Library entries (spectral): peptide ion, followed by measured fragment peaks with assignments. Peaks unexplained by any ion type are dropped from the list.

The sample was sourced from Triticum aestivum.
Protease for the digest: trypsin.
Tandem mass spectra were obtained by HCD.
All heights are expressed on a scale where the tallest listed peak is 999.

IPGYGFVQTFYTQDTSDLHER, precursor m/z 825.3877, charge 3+
'110.071': 271 [imm(H)], '120.081': 993 [imm(F)], '136.076': 999 [imm(Y)], '155.082': 128 [int PG], '175.120': 323 [y1], '183.150': 127 [a2], '211.146': 68 [b2], '212.104': 117 [int QT-H2O], '221.131': 95 [int TF-CO], '230.117': 113 [int QT],
'249.126': 66 [int TF], '251.150': 98 [int LH], '304.162': 127 [y2], '318.149': 72 [int PGY], '441.223': 156 [y3], '522.235': 147 [int PGYGF], '541.753': 69 [y9-H2O 2+], '542.249': 87 [y9-NH3 2+], '554.307': 369 [y4], '621.301': 162 [int PGYGFV],
'635.327': 85 [b6], '669.323': 128 [y5], '734.392': 169 [b7], '756.362': 284 [y6], '857.414': 397 [y7], '862.446': 146 [b8], '945.486': 359 [b9-H2O], '963.490': 129 [b9], '972.440': 506 [y8], '1083.472': 145 [y9-NH3],
'1100.494': 305 [y9], '1110.562': 141 [b10], '1183.550': 62 [y10-H2O], '1201.549': 398 [y10], '1364.613': 224 [y11], '1511.697': 95 [y12]
Confidence in the match: 99%

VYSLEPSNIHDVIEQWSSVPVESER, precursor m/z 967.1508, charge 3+
'110.072': 146 [imm(H)], '136.076': 519 [imm(Y)], '159.092': 212 [imm(W)], '173.129': 122 [int SL-CO], '175.120': 167 [y1], '201.124': 138 [int SL], '229.121': 37 [int VE], '233.095': 33 [int YS-H2O], '235.145': 407 [a2], '243.136': 78 [int LE],
'251.104': 64 [int YS], '263.140': 259 [b2], '299.138': 61 [int PSN], '312.155': 35 [int SLE-H2O], '330.167': 127 [int SLE], '332.161': 185 [b3-H2O], '350.171': 185 [b3], '358.684': 107 [y6 2+], '391.195': 104 [y3], '412.220': 58 [int PSNI],
'445.250': 67 [b4-H2O], '493.232': 110 [int YSLE], '520.240': 63 [y4], '549.282': 76 [int PSNIH], '574.294': 63 [b5-H2O], '592.299': 61 [b5], '619.306': 48 [y5], '664.308': 148 [int PSNIHD], '698.353': 32 [y6-H2O], '699.333': 62 [y6-NH3],
'716.359': 999 [y6], '815.428': 118 [y7], '902.460': 278 [y8], '948.962': 43 [y16 2+], '989.490': 510 [y9], '1005.500': 107 [y17 2+], '1145.567': 45 [y20-H2O 2+], '1146.055': 40 [y20-NH3 2+], '1154.576': 243 [y20 2+], '1175.562': 228 [y10],
'1210.082': 45 [y21-H2O 2+], '1255.589': 43 [b11], '1275.640': 43 [y22 2+], '1303.630': 107 [y11], '1310.640': 76 [y23-NH3 2+], '1319.159': 53 [y23 2+], '1432.678': 128 [y12], '1467.760': 61 [b13], '1545.757': 83 [y13], '1596.774': 38 [b14],
'1644.816': 70 [y14], '1759.859': 111 [y15], '1896.901': 50 [y16]
Confidence in the match: 90%

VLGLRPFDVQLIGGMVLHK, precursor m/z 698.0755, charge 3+
'110.072': 496 [imm(H)], '120.081': 673 [imm(F)], '129.103': 386 [y1-H2O], '130.087': 144 [y1-NH3], '143.118': 65 [int LG-CO], '147.113': 228 [y1], '171.113': 73 [int LG], '185.165': 685 [a2], '199.180': 132 [int LI-CO], '200.140': 49 [int VQ-CO],
'213.160': 321 [b2], '223.156': 63 [int LH-CO], '227.177': 52 [int LI], '228.135': 97 [int VQ], '231.117': 48 [int MV], '242.152': 67 [int QL], '246.092': 52 [int GGM], '251.151': 128 [int LH], '266.161': 221 [y2-H2O], '270.182': 85 [b3],
'284.172': 510 [y2], '345.161': 87 [int GGMV], '397.259': 212 [y3], '427.752': 61 [y8 2+], '449.765': 89 [b8 2+], '496.327': 81 [y4], '499.298': 129 [b9 2+], '563.325': 181 [b10 2+], '619.867': 69 [b11 2+], '684.392': 185 [y6],
'741.409': 999 [y7], '854.499': 515 [y8], '898.516': 809 [b8], '932.023': 73 [y17-NH3 2+], '940.535': 128 [y17 2+], '967.580': 260 [y9], '997.066': 50 [y18 2+], '997.586': 554 [b9], '1097.648': 115 [a10], '1125.643': 644 [b10],
'1238.729': 276 [b11], '1596.894': 47 [b15]
Confidence in the match: 99%

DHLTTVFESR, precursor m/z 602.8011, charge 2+
'110.072': 175 [imm(H)], '112.087': 35 [imm(R-NH3)], '120.081': 87 [imm(F)], '157.109': 14 [y1-H2O], '158.093': 43 [y1-NH3], '175.119': 153 [y1], '185.093': 11 [int TT-H2O], '187.145': 16 [int LT-CO], '197.129': 12 [int LT-H2O], '201.124': 22 [int TV],
'203.103': 11 [int TT], '215.140': 29 [int LT], '223.156': 35 [int HL-CO], '225.099': 184 [a2], '235.083': 110 [b2-H2O], '245.125': 38 [y2-NH3], '247.144': 11 [int VF], '251.151': 55 [int HL], '253.094': 999 [b2], '262.152': 195 [y2],
'277.119': 13 [int FE], '348.166': 58 [b3-H2O], '366.178': 204 [b3], '374.169': 13 [y3-NH3], '391.194': 23 [y3], '449.216': 27 [b4-H2O], '467.226': 24 [b4], '521.234': 29 [y4-NH3], '536.287': 19 [y9-H2O 2+], '538.263': 68 [y4],
'545.293': 24 [y9 2+], '550.266': 25 [b5-H2O], '593.801': 27 [p-H2O 2+], '637.330': 71 [y5], '649.332': 12 [b6-H2O], '720.371': 11 [y6-H2O], '738.380': 165 [y6], '821.419': 40 [y7-H2O], '839.428': 516 [y7], '934.504': 50 [y8-H2O],
'952.513': 391 [y8]
Confidence in the match: 99%

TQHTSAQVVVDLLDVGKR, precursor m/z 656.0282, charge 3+
'110.072': 999 [imm(H)], '175.120': 780 [y1], '213.088': 159 [b2-NH3], '327.205': 232 [int QVV], '360.232': 212 [y3], '367.176': 195 [b3], '377.679': 167 [b7 2+], '427.211': 329 [b8 2+], '459.305': 404 [y4], '574.340': 423 [y5],
'608.282': 175 [b6-H2O], '687.418': 514 [y6], '736.342': 155 [b7-H2O], '754.349': 756 [b7], '800.498': 413 [y7], '835.413': 199 [b8-H2O], '853.418': 791 [b8], '915.531': 967 [y8], '952.485': 236 [b9], '1014.599': 790 [y9],
'1113.676': 334 [y10]
Confidence in the match: 99%

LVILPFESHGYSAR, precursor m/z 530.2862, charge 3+
'110.072': 389 [imm(H)], '120.081': 741 [imm(F)], '136.076': 313 [imm(Y)], '158.093': 95 [y1-NH3], '175.119': 521 [y1], '185.165': 999 [a2], '213.160': 664 [b2], '326.247': 90 [b3], '527.245': 222 [y9 2+], '553.275': 298 [y5],
'575.768': 720 [y10 2+], '632.312': 127 [y11 2+], '690.332': 207 [y6], '777.361': 336 [y7], '906.412': 265 [y8], '1053.479': 230 [y9], '1150.524': 309 [y10]
Confidence in the match: 99%